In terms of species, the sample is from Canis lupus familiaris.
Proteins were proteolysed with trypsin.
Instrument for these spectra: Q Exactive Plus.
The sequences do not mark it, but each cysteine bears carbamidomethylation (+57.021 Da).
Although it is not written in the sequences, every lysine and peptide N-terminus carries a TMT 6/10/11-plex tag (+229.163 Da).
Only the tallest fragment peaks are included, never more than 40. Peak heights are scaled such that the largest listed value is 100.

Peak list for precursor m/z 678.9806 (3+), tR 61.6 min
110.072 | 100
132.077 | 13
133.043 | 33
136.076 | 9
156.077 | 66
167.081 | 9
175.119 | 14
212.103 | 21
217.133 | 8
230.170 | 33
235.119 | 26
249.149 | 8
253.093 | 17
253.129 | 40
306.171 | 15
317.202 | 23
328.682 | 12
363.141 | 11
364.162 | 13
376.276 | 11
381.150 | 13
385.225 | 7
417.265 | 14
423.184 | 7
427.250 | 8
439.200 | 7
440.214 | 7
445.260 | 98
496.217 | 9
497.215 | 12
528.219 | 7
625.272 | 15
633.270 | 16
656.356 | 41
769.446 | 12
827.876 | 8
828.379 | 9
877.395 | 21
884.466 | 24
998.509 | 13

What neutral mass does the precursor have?
Subtract 1.00728 from the m/z and multiply the result by 3: 2033.920 Da.

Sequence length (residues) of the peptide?
A total of 15 residues.

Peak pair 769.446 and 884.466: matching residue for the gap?
The difference is 115.020, which corresponds to aspartate (D), residue mass 115.027.

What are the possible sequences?
SQPNLDNCPFHDQPH
Assignment confidence: 99%

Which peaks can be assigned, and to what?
{"110.072": "immonium H", "445.260": "b_2", "156.077": "y_1", "656.356": "b_4", "253.129": "y_2", "133.043": "immonium C(cam)", "230.170": "whole tag", "235.119": "y_2-18", "884.466": "b_6", "317.202": "b_1", "212.103": "int. PN", "877.395": "y_7", "253.093": "int. HD", "633.270": "y_5", "625.272": "int. PFHDQ", "417.265": "a_2", "381.150": "int. HDQ", "998.509": "b_7", "364.162": "y_3-17", "497.215": "int. PFHD", "769.446": "b_5", "496.217": "y_4", "828.379": "b_12^2+ 13C", "427.250": "b_2-18", "827.876": "b_12^2+", "440.214": "int. PNLD", "439.200": "y_7^2+", "528.219": "int. FHDQ"}

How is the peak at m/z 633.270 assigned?
It is y_5 at m/z 633.270: the last 5 residues (HDQPH), charge 1+.

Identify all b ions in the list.
b1, b2, b4, b5, b6, b7 and b12.

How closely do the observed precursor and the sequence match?
Against the calculated m/z of 678.9812, the error is -0.8 ppm.

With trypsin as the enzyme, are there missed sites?
There are none.